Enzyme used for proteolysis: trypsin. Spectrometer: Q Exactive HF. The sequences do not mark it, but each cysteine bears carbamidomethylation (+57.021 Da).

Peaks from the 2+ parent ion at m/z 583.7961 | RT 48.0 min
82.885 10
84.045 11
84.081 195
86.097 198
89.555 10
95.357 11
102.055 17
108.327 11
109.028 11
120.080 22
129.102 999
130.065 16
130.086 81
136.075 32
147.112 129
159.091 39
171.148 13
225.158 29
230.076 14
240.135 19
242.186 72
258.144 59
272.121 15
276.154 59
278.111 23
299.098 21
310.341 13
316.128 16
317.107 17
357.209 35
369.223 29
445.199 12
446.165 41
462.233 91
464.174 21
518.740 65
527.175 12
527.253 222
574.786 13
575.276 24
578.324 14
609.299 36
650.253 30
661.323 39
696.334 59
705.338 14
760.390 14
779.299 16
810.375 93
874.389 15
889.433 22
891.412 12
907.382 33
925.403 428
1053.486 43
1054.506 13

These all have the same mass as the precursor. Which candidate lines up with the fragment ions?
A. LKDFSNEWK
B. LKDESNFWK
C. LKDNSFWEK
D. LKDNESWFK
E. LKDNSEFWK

LKDNSFWEK, labeled C. How many b and y ions does each candidate match? 8 for A, 7 for B, 11 for C, 8 for D and 9 for E.

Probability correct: 0.99
Peaks accounted for: y1 (147.112) | y2 (276.154) | y3 (462.233) | y4 (609.299) | y5 (696.334) | y6 (810.375) | y7 (925.403) | y8 (1053.486) | y8++ (527.253) | b2 (242.186) | b3 (357.209) | y1-H2O (129.102) | y1-NH3 (130.086) | y2-H2O (258.144) | y7-H2O (907.382) | y8-NH3++ (518.740) | b2-NH3 (225.158) | precursor-H2O++ (574.786) | precursor-NH3++ (575.276) | int DN (230.076) | int DNS-H2O (299.098) | int WE (316.128) | int DNS (317.107) | int KDNS (445.199) | int DNSF (464.174) | immonium E-H2O (84.045) | immonium K-NH3 (84.081) | immonium L/I (86.097) | immonium E (102.055) | immonium F (120.080) | immonium W (159.091)